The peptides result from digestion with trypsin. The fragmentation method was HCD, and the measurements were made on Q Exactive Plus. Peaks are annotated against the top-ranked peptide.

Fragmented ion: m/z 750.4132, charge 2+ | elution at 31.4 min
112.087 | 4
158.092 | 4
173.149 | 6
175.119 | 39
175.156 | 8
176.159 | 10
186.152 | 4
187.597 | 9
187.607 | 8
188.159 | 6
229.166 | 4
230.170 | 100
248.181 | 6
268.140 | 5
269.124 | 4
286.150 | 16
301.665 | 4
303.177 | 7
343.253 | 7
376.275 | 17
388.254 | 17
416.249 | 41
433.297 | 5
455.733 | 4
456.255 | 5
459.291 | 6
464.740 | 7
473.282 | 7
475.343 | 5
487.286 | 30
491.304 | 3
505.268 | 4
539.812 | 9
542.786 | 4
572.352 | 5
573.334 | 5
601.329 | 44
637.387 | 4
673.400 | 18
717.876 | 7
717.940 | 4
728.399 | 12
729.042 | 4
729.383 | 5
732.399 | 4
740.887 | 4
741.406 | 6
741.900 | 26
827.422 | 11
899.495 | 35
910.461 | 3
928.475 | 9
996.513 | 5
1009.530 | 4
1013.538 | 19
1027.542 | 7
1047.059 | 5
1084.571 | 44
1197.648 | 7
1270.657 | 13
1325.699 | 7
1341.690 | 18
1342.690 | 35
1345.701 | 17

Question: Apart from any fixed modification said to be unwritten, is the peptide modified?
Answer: Yes. To be listed: a TMT 6/10/11-plex tag on the N-terminus.

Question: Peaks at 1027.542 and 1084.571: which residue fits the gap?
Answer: The observed gap, 57.029, agrees with the residue mass of glycine (G), 57.021.

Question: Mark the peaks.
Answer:
mz,ion
175.119,y1 +R
303.177,y2 +Q
473.282,y4 +GI
572.352,y5 +V
673.400,y6 +T
899.495,y8 +PE
1013.538,y9 +N
542.786,y10++ +A
416.249,b1 +(tmt)-W
487.286,b2 +A
601.329,b3 +N
827.422,b5 +PE
928.475,b6 +T
1027.542,b7 +V
1084.571,b8 +G
1197.648,b9 +I
1325.699,b10 +Q
158.092,y1-NH3
286.150,y2-NH3
456.255,y4-NH3
996.513,y9-NH3
910.461,b6-H2O
1009.530,b7-H2O
388.254,a1
459.291,a2
573.334,a3
741.406,prec-H2O++
741.900,prec-NH3++
112.087,Imm-R-NH3
230.170,intact tag

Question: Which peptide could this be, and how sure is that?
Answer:
1. (tmt)-WANPETVGIQR (99%)

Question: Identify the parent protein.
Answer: Acyltransferase (DQK91_09550, A0A6P1ZGK1), residues 169 to 179.

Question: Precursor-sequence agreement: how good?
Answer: m/z (calc) = 750.4120; error = +1.6 ppm.

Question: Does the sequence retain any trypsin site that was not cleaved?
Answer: There are none.